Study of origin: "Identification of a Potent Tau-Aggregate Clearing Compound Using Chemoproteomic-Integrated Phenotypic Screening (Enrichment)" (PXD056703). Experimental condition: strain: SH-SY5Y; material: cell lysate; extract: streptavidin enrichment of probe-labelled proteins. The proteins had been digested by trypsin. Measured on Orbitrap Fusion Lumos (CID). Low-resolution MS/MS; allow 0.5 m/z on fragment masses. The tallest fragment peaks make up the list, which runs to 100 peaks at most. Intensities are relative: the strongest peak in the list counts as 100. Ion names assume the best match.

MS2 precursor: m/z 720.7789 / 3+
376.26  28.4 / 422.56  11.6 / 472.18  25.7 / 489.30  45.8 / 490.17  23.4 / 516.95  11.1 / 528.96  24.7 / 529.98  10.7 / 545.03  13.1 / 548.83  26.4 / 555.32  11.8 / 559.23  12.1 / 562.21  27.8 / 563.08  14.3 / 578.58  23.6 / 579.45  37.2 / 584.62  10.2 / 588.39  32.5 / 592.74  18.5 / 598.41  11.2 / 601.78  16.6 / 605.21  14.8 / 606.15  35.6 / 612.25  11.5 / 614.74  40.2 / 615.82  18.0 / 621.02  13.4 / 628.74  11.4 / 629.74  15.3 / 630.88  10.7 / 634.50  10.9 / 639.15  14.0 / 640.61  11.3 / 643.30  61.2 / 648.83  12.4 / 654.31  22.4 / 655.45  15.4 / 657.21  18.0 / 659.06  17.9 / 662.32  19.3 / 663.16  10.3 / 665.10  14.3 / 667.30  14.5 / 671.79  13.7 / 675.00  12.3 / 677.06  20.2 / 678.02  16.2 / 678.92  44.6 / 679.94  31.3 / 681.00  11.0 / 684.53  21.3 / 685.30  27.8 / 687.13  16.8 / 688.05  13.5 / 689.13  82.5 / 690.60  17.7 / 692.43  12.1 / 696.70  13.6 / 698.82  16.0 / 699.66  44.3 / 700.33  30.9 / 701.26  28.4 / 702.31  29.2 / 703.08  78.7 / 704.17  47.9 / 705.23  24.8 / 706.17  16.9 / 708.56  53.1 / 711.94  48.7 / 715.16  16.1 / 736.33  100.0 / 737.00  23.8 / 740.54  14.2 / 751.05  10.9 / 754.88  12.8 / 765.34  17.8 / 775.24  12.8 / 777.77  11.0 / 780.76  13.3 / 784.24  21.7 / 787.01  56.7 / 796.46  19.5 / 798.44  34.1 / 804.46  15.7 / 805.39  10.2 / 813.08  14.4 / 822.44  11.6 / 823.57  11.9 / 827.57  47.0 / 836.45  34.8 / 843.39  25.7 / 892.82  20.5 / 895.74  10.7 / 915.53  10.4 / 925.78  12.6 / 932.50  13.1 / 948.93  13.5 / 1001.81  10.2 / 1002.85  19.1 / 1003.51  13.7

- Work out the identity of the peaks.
  376.26 is y1 +K[+229.1629], 489.30 is y2 +I, 588.39 is y3 +V, 804.46 is y5 +DT, 932.50 is y6 +Q, 1003.51 is y7 +A, 659.06 is y10(2+) +VIT, 579.45 is b6(2+), 614.74 is b7(2+) +A, 678.92 is b8(2+) +Q, 736.33 is b9(2+) +D, 787.01 is b10(2+) +T, 836.45 is b11(2+) +V, 805.39 is y5+i

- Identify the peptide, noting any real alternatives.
  1) [+229.1629]-QK[+229.1629]EVITAQDTVIK[+229.1629] | 0.99